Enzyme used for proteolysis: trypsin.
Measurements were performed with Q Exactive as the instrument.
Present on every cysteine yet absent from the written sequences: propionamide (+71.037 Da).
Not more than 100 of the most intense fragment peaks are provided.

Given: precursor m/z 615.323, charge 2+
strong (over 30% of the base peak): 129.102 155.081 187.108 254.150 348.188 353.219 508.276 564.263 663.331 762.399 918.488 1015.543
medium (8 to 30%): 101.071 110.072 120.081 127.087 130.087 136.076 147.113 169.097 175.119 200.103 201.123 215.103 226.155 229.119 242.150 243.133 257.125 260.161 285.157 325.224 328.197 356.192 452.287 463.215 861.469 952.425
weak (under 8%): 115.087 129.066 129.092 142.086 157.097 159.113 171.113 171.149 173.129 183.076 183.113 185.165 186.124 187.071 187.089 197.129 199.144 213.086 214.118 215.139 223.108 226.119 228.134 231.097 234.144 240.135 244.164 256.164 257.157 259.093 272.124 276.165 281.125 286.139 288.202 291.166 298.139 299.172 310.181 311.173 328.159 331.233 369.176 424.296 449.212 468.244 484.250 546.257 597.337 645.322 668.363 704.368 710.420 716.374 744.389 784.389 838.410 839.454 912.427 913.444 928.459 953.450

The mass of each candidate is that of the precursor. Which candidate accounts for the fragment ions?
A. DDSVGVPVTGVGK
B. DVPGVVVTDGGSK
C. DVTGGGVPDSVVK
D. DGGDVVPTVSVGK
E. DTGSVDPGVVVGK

B, that is, DVPGVVVTDGGSK.

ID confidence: 99%
Interpreted peaks: 155.08 -> internal PG | 762.40 -> y8 | 254.15 -> internal VPG | 663.33 -> y7 | 508.28 -> y11++ | 918.49 -> y10 | 187.11 -> a2 | 129.10 -> y1-H2O | 564.26 -> y6 | 353.22 -> internal VPGV | 348.19 -> y4 | 1015.54 -> y11 | 861.47 -> y9 | 147.11 -> y1 | 127.09 -> internal PG-CO | 463.22 -> y5 | 215.10 -> b2 | 201.12 -> internal VT | 130.09 -> y1-NH3 | 452.29 -> internal PGVVV | 369.18 -> b4 | 171.15 -> internal VV-CO | 546.26 -> y6-H2O | 157.10 -> internal GV | 291.17 -> y3 | 645.32 -> y7-H2O | 199.14 -> internal VV | 173.13 -> internal VT-CO | 197.13 -> internal VP | 183.11 -> internal VT-H2O | 234.14 -> y2 | 468.24 -> b5 | 256.16 -> internal GVV | 744.39 -> y8-H2O